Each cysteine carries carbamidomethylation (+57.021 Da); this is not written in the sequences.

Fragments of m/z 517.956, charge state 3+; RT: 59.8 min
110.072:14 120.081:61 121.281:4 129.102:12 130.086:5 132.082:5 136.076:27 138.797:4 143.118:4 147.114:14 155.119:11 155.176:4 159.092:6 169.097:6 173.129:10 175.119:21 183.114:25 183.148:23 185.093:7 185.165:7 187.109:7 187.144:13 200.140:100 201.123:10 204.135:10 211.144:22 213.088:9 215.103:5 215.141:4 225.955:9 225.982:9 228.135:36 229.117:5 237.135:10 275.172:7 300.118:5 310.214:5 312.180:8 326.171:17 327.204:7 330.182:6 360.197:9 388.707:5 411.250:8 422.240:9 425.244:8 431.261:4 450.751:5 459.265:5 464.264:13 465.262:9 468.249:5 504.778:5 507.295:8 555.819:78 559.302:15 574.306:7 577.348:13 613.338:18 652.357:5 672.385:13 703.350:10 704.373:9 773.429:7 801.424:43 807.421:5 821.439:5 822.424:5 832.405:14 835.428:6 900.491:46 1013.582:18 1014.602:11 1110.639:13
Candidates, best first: {"NLVDPLVEIHFAGK": "99%"}
Modified residues: none; Calculated monoisotopic mass: 1550.8457 Da; Bond coverage: 12 of 13
Annotated peaks:
Imm-H	110.072
Imm-F	120.081
y1-H2O	129.102
y1-NH3	130.086
y1	147.114
internal PL-CO	183.148
internal DP-CO	185.093
y2-NH3	187.109
a2	200.140
internal VE-CO	201.123
y2	204.135
internal PL	211.144
internal DP	213.088
internal VD	215.103
b2	228.135
internal VE	229.117
y3	275.172
internal PLV	310.214
internal DPL	326.171
b3	327.204
y4	422.240
internal LVDP	425.244
y8++	450.751
y9++	507.295
y10++	555.819
y5	559.302
y11++	613.338
y6	672.385
y7	801.424
y8	900.491
y9	1013.582
y10	1110.639

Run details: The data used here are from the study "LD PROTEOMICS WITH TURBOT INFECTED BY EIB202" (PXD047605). Organism(s): Scophthalmus maximus. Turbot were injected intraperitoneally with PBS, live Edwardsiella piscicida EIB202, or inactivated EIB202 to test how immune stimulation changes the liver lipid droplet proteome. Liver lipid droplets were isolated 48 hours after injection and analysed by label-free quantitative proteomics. Conditions of this sample: material: liver lipid droplets; time: 48 hours post-injection; treatment: PBS injection (control). Digest: trypsin. The instrument was Q Exactive HF, and the fragmentation method was HCD.